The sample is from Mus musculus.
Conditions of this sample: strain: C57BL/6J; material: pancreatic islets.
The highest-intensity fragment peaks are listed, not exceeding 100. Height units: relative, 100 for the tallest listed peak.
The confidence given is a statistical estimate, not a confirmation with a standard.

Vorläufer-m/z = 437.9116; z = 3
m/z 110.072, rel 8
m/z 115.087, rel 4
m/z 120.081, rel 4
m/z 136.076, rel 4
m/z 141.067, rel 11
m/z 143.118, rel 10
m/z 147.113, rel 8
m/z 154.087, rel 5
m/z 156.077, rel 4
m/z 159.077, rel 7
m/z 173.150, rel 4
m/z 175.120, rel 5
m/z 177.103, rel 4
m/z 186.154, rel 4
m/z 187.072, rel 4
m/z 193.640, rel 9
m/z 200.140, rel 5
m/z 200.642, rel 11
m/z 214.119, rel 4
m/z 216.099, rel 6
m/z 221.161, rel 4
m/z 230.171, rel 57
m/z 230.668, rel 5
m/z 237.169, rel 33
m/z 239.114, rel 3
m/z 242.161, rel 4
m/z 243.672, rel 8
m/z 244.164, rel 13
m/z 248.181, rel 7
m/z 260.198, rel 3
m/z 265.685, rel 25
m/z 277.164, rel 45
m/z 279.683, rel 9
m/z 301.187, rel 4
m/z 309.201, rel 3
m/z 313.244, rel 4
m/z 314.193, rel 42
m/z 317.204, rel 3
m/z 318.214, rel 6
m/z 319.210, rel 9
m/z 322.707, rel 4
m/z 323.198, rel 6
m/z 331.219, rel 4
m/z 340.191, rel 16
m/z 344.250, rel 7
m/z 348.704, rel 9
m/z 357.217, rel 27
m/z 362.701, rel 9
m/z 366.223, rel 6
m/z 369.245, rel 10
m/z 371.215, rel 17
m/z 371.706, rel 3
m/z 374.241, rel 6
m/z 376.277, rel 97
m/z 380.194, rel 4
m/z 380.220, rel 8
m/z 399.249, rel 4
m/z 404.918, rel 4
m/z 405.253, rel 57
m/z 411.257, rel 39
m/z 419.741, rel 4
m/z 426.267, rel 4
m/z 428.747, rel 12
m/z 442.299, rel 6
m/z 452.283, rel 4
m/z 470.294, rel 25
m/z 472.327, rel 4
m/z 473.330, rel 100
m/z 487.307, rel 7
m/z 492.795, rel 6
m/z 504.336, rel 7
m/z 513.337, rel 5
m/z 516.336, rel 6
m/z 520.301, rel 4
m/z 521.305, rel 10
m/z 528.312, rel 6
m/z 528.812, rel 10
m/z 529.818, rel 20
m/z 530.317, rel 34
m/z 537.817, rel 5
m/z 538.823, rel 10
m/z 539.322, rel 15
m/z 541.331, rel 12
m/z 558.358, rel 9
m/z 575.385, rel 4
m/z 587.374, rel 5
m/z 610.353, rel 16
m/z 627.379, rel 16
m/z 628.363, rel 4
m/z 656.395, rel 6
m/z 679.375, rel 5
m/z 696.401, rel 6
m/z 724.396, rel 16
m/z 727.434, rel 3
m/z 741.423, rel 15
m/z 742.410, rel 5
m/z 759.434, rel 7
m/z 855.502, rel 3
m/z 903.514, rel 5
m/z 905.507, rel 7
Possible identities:
1. [TMT6plex]-RTAS[Phospho]NPK[TMT6plex]	99%
Monoisotopic mass: 1310.7113 Da; Precursor error: +1.2 ppm; Matched intensity: 44%; Taxon: Mus musculus
Peak identities:
473.33 y2
376.28 y1
405.25 prec-98^3+
230.17 cleaved tag
314.19 b4-98^2+
237.17 y2^2+
470.29 b2-17
371.22 b5-98^2+
627.38 b4-98
741.42 b5-98
244.16 b2^2+
541.33 b3-17
193.64 b1^2+
279.68 b3^2+
558.36 b3
656.40 y4-98
587.37 y3
419.74 b6-98^2+
727.43 y5-98